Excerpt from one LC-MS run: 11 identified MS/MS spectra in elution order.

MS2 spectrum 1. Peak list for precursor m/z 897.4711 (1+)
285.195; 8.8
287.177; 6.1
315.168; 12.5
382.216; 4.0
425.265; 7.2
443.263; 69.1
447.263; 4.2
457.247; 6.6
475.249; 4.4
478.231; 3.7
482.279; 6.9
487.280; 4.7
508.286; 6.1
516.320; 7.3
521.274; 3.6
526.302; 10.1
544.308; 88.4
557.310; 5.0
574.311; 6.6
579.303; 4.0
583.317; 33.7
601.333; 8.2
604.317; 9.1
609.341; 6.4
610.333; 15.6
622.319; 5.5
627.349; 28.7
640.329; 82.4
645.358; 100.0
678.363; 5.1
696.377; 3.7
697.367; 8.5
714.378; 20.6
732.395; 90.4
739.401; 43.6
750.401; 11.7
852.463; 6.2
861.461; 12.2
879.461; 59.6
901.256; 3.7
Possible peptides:
1. SAVGKTTSF - almost certain
Monoisotopic mass: 896.4603 Da
Labelled peaks:
mz,ion
583.317,y5
640.329,y6
739.401,y7
315.168,b4
443.263,b5
544.308,b6
645.358,b7
732.395,b8
622.319,y6-18
526.302,b6-18
627.349,b7-18
714.378,b8-18
287.177,a4
516.320,a6
879.461,precursor-18
285.195,internal-VGK

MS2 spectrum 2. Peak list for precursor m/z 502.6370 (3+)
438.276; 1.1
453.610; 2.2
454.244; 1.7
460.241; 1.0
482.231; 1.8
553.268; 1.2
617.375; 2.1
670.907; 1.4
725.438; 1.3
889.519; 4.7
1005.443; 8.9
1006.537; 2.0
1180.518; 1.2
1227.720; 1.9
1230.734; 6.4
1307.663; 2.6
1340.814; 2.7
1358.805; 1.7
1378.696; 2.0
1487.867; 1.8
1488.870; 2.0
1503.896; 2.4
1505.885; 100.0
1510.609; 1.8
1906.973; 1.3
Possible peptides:
1. FKNKVPEKQKLF - highly likely
Monoisotopic mass: 1504.8766 Da
Labelled peaks:
mz,ion
889.519,y7
1230.734,y10
1358.805,y11
453.610,y11(3+)
617.375,b5
1227.720,b10
1340.814,b11
670.907,b11(2+)
1505.885,precursor

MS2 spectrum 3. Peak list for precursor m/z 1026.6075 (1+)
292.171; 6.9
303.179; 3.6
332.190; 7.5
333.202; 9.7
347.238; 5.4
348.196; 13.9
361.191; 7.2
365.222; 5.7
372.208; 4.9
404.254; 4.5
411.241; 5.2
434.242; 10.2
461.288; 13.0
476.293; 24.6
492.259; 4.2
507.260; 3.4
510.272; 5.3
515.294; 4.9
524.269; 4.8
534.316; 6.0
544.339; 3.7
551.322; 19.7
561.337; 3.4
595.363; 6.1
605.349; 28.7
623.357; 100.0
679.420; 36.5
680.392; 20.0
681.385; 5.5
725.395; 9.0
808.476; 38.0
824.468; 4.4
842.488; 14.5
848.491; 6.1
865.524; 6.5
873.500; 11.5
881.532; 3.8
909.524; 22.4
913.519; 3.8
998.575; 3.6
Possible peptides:
1. IAYKFGKTV - almost certain
Monoisotopic mass: 1025.5910 Da
Labelled peaks:
mz,ion
347.238,y3
404.254,y4
551.322,y5
679.420,y6
842.488,y7
913.519,y8
348.196,b3
476.293,b4
623.357,b5
680.392,b6
808.476,b7
909.524,b8
824.468,y7-18
605.349,b5-18
595.363,a5
881.532,a8
292.171,internal-YK
434.242,internal-FGKT
461.288,internal-KFGK
510.272,internal-AYKF
681.385,b6 isotope

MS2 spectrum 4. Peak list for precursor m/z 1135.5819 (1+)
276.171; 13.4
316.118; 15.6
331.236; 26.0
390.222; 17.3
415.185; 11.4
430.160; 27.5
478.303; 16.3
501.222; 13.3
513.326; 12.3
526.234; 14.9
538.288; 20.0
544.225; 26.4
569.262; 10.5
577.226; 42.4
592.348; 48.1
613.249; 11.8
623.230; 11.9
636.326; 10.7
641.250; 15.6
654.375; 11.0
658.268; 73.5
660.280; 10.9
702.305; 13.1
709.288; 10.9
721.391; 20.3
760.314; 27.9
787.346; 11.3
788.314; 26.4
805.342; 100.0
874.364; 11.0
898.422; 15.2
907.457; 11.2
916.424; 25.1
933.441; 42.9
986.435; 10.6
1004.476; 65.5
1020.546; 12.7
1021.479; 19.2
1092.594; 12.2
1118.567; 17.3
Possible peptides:
1. DLGEENFKAL - almost certain
Monoisotopic mass: 1134.5557 Da
Labelled peaks:
mz,ion
331.236,y3
478.303,y4
592.348,y5
721.391,y6
907.457,y8
1020.546,y9
415.185,b4
544.225,b5
658.268,b6
805.342,b7
933.441,b8
1004.476,b9
641.250,b6-17
788.314,b7-17
276.171,internal-FK
316.118,internal-GEE
390.222,internal-NFK
430.160,internal-GEEN

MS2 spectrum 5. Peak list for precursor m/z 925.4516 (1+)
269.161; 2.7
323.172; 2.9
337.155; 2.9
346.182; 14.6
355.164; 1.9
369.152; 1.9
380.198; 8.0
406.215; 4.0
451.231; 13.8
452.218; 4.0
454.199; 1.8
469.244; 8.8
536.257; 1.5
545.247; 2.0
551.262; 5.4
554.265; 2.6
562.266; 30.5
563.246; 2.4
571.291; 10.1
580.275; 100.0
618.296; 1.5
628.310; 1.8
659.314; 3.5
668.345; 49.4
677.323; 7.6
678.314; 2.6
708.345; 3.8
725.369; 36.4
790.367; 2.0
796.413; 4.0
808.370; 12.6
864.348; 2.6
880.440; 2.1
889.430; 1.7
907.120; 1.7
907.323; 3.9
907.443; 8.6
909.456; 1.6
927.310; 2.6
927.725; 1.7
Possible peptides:
1. EAGPPQPMV - almost certain
Monoisotopic mass: 924.4375 Da
Labelled peaks:
mz,ion
346.182,y3
571.291,y5
668.345,y6
725.369,y7
796.413,y8
355.164,b4
452.218,b5
580.275,b6
677.323,b7
808.370,b8
554.265,y5-17
708.345,y7-17
337.155,b4-18
562.266,b6-18
563.246,b6-17
659.314,b7-18
790.367,b8-18
907.443,precursor-18
323.172,internal-PPQ
380.198,internal-GPPQ
551.262,internal-PPQPM

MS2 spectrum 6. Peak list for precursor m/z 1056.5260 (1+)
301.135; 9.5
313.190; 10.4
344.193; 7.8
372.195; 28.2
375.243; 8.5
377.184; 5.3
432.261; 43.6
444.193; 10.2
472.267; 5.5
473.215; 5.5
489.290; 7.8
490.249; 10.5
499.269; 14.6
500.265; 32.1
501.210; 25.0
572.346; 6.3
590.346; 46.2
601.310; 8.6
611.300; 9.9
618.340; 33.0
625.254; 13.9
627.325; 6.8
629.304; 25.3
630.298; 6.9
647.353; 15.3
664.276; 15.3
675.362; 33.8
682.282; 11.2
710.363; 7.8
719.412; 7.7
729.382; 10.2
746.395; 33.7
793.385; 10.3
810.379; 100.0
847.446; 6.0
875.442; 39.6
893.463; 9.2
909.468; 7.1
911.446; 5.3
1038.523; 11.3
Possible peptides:
1. FVKGWGAEY - almost certain
Monoisotopic mass: 1055.5076 Da
Labelled peaks:
mz,ion
682.282,y6
810.379,y7
375.243,b3
432.261,b4
618.340,b5
675.362,b6
746.395,b7
875.442,b8
664.276,y6-18
601.310,b5-17
590.346,a5
847.446,a8
301.135,internal-GWG
444.193,internal-WGAE

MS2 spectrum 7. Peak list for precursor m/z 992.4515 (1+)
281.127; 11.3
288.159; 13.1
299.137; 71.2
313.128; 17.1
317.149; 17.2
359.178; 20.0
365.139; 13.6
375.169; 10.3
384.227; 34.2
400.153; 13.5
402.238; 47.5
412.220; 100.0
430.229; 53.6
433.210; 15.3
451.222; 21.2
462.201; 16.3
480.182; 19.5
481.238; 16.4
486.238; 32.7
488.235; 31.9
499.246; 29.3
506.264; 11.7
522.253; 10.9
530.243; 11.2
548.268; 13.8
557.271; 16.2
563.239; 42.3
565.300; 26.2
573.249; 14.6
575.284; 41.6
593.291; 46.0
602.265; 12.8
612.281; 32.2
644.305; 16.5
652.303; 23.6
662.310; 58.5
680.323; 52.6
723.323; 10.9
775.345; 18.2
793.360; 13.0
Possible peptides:
1. AASSIYSMY - almost certain
Monoisotopic mass: 991.4321 Da
Labelled peaks:
mz,ion
400.153,y3
317.149,b4
430.229,b5
593.291,b6
680.323,b7
299.137,b4-18
412.220,b5-18
575.284,b6-18
662.310,b7-18
793.360,b8-18
402.238,a5
565.300,a6
288.159,internal-SSI
451.222,internal-SSIY

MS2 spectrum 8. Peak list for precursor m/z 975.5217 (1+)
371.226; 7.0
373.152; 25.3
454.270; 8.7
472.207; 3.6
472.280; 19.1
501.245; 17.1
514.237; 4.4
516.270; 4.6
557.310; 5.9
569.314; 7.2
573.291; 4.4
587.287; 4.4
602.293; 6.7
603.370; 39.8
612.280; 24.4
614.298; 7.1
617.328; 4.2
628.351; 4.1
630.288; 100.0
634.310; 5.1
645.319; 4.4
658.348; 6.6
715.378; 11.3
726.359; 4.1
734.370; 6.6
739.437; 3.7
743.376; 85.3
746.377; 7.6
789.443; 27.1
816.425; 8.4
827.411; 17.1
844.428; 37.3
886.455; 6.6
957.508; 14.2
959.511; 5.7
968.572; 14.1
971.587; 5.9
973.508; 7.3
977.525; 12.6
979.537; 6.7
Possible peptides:
1. DAWKELTI - almost certain
Monoisotopic mass: 974.5073 Da
Labelled peaks:
mz,ion
603.370,y5
789.443,y6
373.152,b3
501.245,b4
630.288,b5
743.376,b6
844.428,b7
612.280,b5-18
726.359,b6-17
827.411,b7-17
602.293,a5
715.378,a6
816.425,a7
957.508,precursor-18
371.226,internal-KEL
472.280,internal-KELT
557.310,internal-WKEL

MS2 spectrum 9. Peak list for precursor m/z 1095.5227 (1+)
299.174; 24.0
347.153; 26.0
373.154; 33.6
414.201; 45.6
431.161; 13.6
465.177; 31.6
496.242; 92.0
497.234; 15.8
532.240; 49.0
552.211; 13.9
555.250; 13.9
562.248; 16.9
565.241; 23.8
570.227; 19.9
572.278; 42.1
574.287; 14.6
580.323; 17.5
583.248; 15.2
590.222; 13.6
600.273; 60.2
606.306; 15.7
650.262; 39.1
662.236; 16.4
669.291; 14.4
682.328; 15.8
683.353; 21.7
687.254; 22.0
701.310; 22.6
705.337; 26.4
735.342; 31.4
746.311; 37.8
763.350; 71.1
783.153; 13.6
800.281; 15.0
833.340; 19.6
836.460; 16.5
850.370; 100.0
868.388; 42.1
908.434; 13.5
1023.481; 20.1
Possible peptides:
1. NLADWYSQV - almost certain
Monoisotopic mass: 1094.5033 Da
Labelled peaks:
mz,ion
496.242,y4
682.328,y5
868.388,y7
299.174,b3
414.201,b4
600.273,b5
763.350,b6
850.370,b7
583.248,b5-17
746.311,b6-17
833.340,b7-17
572.278,a5
735.342,a6
373.154,internal-ADW
465.177,internal-DWY
552.211,internal-DWYS
565.241,internal-WYSQ

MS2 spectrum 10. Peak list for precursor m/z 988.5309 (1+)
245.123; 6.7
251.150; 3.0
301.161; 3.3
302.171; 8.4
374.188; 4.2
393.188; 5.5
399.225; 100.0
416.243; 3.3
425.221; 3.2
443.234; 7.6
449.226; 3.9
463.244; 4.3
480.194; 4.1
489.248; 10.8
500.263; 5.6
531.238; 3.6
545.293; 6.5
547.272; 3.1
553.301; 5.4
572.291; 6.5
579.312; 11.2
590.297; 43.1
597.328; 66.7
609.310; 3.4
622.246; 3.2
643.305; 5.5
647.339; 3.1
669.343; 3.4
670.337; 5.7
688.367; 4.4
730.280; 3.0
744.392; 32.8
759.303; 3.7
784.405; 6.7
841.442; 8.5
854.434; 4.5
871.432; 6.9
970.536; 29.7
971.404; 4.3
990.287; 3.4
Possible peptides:
1. FPFPTPPSV - almost certain
Monoisotopic mass: 987.5066 Da
Labelled peaks:
mz,ion
302.171,y3
399.225,y4
500.263,y5
597.328,y6
744.392,y7
841.442,y8
245.123,b2
489.248,b4
590.297,b5
784.405,b7
871.432,b8
579.312,y6-18
572.291,b5-18
669.343,b6-18
443.234,internal-PFPT

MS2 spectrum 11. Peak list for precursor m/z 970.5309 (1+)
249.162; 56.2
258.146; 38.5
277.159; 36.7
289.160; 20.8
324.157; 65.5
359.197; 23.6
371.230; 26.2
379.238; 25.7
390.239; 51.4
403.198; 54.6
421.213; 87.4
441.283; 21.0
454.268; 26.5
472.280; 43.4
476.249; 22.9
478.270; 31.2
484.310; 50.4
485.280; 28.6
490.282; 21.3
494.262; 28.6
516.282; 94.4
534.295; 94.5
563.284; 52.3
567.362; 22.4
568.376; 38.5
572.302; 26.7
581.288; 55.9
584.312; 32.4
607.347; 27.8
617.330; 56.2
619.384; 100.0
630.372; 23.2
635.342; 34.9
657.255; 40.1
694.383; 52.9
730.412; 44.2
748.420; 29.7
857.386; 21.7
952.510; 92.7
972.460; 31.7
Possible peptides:
1. YIISGLTGF - almost certain
Monoisotopic mass: 969.5171 Da
Labelled peaks:
mz,ion
324.157,y3
494.262,y5
581.288,y6
694.383,y7
277.159,b2
390.239,b3
534.295,b5
748.420,b7
476.249,y5-18
563.284,y6-18
516.282,b5-18
730.412,b7-18
249.162,a2
952.510,precursor-18
258.146,internal-ISG
359.197,internal-SGLT
371.230,internal-IISG

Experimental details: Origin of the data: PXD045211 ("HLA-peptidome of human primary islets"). Taxonomy: Homo sapiens. Enzyme field: none; sample not digested. Spectra were acquired on timsTOF SCP.